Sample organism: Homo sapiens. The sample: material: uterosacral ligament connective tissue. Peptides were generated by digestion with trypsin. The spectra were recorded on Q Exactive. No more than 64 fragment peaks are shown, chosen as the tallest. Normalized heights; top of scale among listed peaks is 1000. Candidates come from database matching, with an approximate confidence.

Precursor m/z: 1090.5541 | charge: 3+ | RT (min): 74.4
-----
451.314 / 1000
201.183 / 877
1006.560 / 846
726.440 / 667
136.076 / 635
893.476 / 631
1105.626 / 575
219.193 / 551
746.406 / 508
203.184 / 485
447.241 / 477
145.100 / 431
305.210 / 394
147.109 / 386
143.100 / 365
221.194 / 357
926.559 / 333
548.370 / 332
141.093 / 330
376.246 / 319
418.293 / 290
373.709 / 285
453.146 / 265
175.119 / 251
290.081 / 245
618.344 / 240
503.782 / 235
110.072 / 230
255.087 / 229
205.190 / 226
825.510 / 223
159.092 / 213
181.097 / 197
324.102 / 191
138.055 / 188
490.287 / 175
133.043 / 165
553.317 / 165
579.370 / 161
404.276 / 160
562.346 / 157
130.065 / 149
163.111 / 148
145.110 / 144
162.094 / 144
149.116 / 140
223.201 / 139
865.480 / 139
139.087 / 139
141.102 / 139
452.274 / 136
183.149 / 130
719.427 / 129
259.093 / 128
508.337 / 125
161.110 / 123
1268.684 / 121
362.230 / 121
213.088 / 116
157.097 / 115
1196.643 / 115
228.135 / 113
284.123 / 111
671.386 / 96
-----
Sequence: [iTRAQ8plex]-ANQQFLVYC[Carbamidomethyl]EIDGSGNGWTVFQK[iTRAQ8plex], near certain, 99%
Modified residues: an iTRAQ 8-plex tag on the N-terminus, carbamidomethylation on C9 and an iTRAQ 8-plex tag on K23
Precursor error: -1.0 ppm
From protein: Fibrinogen gamma chain (FGG, P02679)
Organism: Homo sapiens
Neutral mass: 3268.640 Da
Residues the ladder does not order: C9-W18
Marked peaks: {"imm C(cam)": 133.043, "imm Y": 136.076, "imm W": 159.092, "whole tag": 305.210, "b(1)": 376.246, "y(1)": 451.314, "b(2)": 490.287, "y(2)-17": 562.346, "y(2)": 579.370, "b(3)": 618.344, "y(3)": 726.440, "b(4)": 746.406, "y(4)": 825.510, "a(5)": 865.480, "b(5)": 893.476, "y(5)": 926.559, "b(6)": 1006.560, "b(7)": 1105.626, "b(8)": 1268.684}